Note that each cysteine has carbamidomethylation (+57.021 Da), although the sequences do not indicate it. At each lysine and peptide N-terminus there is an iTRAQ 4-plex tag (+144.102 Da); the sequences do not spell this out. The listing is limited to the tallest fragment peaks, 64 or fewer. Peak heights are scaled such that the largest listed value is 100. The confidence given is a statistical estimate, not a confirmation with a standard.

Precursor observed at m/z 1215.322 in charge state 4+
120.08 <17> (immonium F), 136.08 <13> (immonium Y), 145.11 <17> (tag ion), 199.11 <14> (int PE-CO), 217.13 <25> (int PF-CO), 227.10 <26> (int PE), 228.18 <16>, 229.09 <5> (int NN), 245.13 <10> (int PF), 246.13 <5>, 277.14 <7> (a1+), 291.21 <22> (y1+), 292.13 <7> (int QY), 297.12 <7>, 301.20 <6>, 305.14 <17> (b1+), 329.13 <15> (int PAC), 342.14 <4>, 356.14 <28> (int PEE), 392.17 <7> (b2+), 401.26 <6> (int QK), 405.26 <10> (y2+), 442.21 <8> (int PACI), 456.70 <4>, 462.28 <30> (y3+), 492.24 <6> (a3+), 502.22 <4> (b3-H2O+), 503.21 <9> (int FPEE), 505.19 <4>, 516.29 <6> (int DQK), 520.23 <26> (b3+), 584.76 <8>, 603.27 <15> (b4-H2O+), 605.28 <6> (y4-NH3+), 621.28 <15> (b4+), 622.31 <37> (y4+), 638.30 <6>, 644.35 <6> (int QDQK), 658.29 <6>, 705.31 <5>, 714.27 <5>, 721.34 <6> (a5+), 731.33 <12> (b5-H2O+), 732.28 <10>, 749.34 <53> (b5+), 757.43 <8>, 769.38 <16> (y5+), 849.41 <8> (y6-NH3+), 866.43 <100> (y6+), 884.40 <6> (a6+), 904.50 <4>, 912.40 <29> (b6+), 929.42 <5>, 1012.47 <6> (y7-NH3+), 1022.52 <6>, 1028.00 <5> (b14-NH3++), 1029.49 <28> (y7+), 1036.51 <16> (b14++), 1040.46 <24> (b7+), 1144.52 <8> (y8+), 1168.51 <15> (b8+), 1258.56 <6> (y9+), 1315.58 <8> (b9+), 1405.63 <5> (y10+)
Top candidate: CSQTQYQQFLQDQKPACILNNPFPEEFNDYPFCGNK
Est. probability: 0.99
Alternative assignments: -
Mods: only the fixed ones; Share of listed intensity explained: 87%; Protein: Disintegrin and metalloproteinase domain-containing protein 7 (Adam7, O35227); Protein positions: 372-407; Protein's organism: Mus musculus; Neutral mass: 4857.259 Da; Order not shown by the fragments: L10-K14, P15-E26

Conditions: The sample material stems from Mus musculus. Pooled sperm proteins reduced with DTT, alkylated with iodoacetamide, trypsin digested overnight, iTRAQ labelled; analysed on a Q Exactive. Experimental condition: material: sperm; itraq mix: Cmtm4 knockout and wild type. The protein sample was treated with trypsin for digestion. Instrument = Q Exactive.